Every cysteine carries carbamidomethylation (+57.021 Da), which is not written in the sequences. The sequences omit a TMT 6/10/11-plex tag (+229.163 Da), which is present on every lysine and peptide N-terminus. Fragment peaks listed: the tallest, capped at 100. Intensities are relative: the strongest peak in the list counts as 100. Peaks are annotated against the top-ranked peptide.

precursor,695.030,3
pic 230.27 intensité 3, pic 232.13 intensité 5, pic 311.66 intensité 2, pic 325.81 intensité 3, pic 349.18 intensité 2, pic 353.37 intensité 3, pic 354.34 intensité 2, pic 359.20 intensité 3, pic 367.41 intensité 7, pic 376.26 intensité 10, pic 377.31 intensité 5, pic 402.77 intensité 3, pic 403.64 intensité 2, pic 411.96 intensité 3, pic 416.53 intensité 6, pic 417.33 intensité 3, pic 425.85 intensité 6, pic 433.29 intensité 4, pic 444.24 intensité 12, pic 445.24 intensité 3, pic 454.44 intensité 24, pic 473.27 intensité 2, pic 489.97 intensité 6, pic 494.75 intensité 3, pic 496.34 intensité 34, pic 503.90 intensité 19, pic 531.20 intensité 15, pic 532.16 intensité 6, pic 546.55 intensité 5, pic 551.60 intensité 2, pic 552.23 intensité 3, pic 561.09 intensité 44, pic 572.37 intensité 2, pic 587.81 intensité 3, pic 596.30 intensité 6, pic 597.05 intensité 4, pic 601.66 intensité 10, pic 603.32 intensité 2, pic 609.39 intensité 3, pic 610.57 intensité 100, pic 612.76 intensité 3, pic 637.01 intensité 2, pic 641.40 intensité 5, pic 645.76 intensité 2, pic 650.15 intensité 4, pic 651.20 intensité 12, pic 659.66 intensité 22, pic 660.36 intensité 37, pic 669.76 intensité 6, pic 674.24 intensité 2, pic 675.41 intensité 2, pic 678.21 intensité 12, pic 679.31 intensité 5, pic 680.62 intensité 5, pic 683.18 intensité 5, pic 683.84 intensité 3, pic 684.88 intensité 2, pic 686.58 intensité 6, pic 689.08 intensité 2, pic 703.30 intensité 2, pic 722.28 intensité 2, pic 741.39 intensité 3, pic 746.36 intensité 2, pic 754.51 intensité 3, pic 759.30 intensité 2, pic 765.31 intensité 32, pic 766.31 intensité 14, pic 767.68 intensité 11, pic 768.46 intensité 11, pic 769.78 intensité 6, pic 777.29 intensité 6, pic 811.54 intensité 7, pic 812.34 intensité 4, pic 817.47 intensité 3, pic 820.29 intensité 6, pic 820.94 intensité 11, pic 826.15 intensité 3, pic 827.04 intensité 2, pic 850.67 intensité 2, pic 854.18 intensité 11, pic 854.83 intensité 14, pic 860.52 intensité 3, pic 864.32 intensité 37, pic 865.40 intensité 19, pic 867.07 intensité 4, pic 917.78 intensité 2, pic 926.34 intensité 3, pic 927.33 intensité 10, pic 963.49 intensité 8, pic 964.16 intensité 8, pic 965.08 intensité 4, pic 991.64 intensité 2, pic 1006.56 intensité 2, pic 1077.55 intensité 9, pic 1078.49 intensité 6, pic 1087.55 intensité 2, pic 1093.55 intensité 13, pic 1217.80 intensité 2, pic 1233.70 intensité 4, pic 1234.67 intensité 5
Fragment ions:
- 610.57: b10++
- 561.09: b9++
- 660.36: b11++
- 864.32: y8
- 765.31: y7
- 454.44: b7++
- 865.40: y8 isotope
- 503.90: b8++
- 531.20: y5
- 766.31: y7 isotope
- 444.24: y4
- 678.21: y6
- 651.20: b11-H2O++ or b11-NH3++
- 854.18: y17-H2O++
- 376.26: b5++
- 601.66: b10-H2O++ or b10-NH3++
- 1077.55: y10
- 963.49: y9
- 1078.49: y10 isotope
- 532.16: y5 isotope
- 232.13: y2
- 679.31: y6 isotope
- 1233.70: y12
- 445.24: y4 isotope
- 359.20: b1
- 1006.56: b8
Suggested sequence: EGPHTVGVNVVSFSPDGR
Est. probability: 99%
Calculated mass: 2082.0697 Da | Matched intensity: 56% | Bonds covered: 12 of 17 | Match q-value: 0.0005 | From protein: 77 kDa echinoderm microtubule-associated protein (PAPYR_3190, A0ABQ8UN04) | Location: 191-208 | Residues whose order the peaks leave open: G2-T5, P15-D16, G17-R18

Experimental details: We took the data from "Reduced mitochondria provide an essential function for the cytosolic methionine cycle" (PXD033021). organism=Paratrimastix pyriformis. Conditions of this sample: material: cells; tmt channels: differential centrifugation subcellular fractions (LOPIT). Protein digestion was performed with trypsin. Instrument and fragmentation method: Orbitrap Fusion, CID. Expect fragment mass errors of up to 0.5 m/z.